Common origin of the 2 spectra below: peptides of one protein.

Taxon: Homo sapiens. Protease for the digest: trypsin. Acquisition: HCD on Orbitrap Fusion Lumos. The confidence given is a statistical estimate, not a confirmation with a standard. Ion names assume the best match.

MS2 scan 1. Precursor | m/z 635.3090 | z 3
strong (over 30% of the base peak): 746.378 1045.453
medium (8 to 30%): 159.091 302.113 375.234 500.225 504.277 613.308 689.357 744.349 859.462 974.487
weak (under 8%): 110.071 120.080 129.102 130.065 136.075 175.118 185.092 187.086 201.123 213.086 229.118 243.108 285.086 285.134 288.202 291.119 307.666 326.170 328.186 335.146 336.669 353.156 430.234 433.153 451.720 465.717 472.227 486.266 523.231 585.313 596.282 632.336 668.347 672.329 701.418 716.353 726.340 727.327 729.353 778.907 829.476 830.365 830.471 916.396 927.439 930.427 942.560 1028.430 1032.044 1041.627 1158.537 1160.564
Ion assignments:
mz,ion
175.118,y1
288.202,y2
375.234,y3
504.277,y4
632.336,y5
689.357,y6
746.378,y7
859.462,y8
430.234,y8²⁺
974.487,y9
1160.564,y10
353.156,b3
500.225,b4
613.308,b5
744.349,b6
930.427,b7
465.717,b7²⁺
1045.453,b8
523.231,b8²⁺
1158.537,b9
486.266,y4-H2O
307.666,y5-H2O²⁺
672.329,y6-NH3
336.669,y6-NH3²⁺
729.353,y7-NH3
335.146,b3-H2O
596.282,b5-NH3
726.340,b6-H2O
727.327,b6-NH3
1028.430,b8-NH3
472.227,a4
585.313,a5
716.353,a6
201.123,int SL
229.118,int DI
243.108,int GGQ
285.134,int HF
302.113,int WD
433.153,int MWD
110.071,imm. H
120.080,imm. F
159.091,imm. W
Rank 1: NTHFLMWDIGGQESLR
Est. probability: 0.99
Could also be: nothing close

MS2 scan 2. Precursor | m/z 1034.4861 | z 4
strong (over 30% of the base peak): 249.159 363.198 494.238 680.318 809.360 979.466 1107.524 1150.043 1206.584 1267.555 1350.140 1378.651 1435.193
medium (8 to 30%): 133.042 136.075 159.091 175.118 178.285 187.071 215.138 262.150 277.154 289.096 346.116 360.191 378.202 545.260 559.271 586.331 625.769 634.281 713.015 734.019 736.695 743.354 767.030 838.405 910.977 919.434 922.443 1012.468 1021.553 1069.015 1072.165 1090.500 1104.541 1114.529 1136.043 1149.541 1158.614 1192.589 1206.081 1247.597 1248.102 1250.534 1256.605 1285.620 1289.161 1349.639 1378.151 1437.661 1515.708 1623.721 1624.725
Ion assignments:
mz,ion
175.118,y1
262.150,y2
363.198,y3
494.238,y4
680.318,y5
809.360,y6
922.443,y7
979.466,y8
1107.524,y9
1267.555,y10
634.281,y10²⁺
1437.661,y12
1623.721,y14
919.434,y16²⁺
277.154,b2
378.202,b3
1021.553,b9
1158.614,b10
1149.541,b19²⁺
1206.081,b20²⁺
1256.605,b21²⁺
1349.639,b23²⁺
1378.151,b24²⁺
1090.500,y9-NH3
545.260,y9-H2O²⁺
1250.534,y10-NH3
625.769,y10-NH3²⁺
360.191,b3-H2O
1247.597,b21-H2O²⁺
1248.102,b21-NH3²⁺
249.159,a2
187.071,int GE
215.138,int LT
289.096,int C[Carbamidomethyl]Q
346.116,int C[Carbamidomethyl]QG
133.042,imm. C(cam)
136.075,imm. Y
159.091,imm. W
1150.043,b19²⁺+i
1206.584,b20²⁺+i
1350.140,b23²⁺+i
1378.651,b24²⁺+i
1624.725,y14+i
Rank 1: YLTLSSIKDHPWHIQSC[Carbamidomethyl]C[Carbamidomethyl]ALTGEGLC[Carbamidomethyl]QGLEWMTSR
Est. probability: 0.99
Could also be: nothing close

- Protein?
  ADP-ribosylation factor-like protein 5B (ARL5B, Q96KC2).

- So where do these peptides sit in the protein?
  NTHFLMWDIGGQESLR (59-74), YLTLSSIKDHPWHIQSCCALTGEGLCQGLEWMTSR (141-175).

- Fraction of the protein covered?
  They account for 51 of the protein's 179 residues (28%).